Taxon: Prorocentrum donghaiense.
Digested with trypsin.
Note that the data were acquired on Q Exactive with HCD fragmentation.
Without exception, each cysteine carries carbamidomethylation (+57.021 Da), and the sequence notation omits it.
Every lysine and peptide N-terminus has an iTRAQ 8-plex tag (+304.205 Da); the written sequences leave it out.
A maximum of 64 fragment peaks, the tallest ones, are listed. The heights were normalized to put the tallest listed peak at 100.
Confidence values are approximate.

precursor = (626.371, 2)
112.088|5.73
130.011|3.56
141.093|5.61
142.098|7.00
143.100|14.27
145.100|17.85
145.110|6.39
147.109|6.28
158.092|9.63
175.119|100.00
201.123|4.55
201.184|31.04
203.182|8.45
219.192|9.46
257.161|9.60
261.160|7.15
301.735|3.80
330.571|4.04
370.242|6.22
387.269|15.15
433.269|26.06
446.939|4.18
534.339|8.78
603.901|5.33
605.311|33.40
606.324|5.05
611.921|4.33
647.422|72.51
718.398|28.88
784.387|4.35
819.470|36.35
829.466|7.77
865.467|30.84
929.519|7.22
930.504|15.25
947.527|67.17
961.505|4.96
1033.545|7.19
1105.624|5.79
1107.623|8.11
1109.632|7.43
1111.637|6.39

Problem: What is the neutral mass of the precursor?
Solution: Subtract 1.00728 from the m/z and multiply the result by 2: 1250.727 Da.

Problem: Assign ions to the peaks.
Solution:
  112.088 imm R-17
  158.092 y_1-17
  175.119 y_1
  257.161 y_2-17
  261.160 int LF
  370.242 y_3-17
  387.269 y_3
  433.269 b_1
  534.339 y_4
  605.311 b_3
  647.422 y_5
  718.398 b_4
  819.470 y_7
  865.467 b_5

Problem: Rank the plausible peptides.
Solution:
1. QGDLFLVR | 98%

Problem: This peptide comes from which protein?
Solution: Uncharacterized protein (PCOR1329_LOCUS71602, A0ABN9WXZ5, Prorocentrum cordatum), residues 147 to 154; it is shared, with other genes numbering 2.